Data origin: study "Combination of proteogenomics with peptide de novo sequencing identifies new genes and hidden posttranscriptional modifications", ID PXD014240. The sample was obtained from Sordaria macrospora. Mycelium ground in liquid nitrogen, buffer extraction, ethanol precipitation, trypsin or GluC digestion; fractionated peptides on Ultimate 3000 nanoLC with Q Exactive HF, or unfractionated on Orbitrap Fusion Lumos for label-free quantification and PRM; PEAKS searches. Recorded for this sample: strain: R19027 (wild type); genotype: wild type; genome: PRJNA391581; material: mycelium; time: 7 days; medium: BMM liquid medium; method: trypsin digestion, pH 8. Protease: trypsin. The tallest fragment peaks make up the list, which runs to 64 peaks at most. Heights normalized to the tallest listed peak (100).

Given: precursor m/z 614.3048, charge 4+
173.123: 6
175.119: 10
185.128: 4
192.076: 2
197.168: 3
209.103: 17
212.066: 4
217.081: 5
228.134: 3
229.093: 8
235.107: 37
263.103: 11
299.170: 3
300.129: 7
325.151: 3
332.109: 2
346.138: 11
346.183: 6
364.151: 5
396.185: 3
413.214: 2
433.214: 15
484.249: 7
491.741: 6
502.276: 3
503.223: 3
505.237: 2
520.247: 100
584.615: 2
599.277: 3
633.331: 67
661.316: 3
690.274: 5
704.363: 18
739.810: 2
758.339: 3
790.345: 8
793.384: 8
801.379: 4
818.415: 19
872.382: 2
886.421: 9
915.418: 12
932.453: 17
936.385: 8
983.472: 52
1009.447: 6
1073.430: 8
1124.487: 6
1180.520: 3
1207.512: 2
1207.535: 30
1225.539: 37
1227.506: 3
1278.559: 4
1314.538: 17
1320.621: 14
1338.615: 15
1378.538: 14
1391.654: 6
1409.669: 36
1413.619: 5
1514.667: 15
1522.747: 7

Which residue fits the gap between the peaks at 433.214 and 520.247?
That is a gap of 87.033, so it matches serine (S) (residue mass 87.032).

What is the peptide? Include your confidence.
1. AHGAKGDGVTDDTIAINNAISSGNR	almost certain

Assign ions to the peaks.
ion	m/z
y5	520.247
y6	633.331
b13	1225.539
b15	1409.669
b13-18	1207.535
y8	818.415
y7	704.363
y9	932.453
b2	209.103
b14	1338.615
y4	433.214
b14-18	1320.621
y9-17	915.418
internal SSGN	346.138
y1	175.119
b9	793.384
internal NN	229.093
internal NNA	300.129
b16	1522.747
y3	346.183
b12	1124.487
b15-18	1391.654
internal TD	217.081
internal IA	185.128
y8-17	801.379
internal AIN	299.170
y5-17	503.223
internal IN	228.134
internal TDD	332.109
internal AINN	413.214
b11^2+	505.237
Likely also present: DFTVSAM(+15.99)HGDM(+15.99)DQAQR, 3+, precursor 614.26. Ions: b2 263.103, b3 364.151, y4 502.276, y8 936.385, y12 1378.538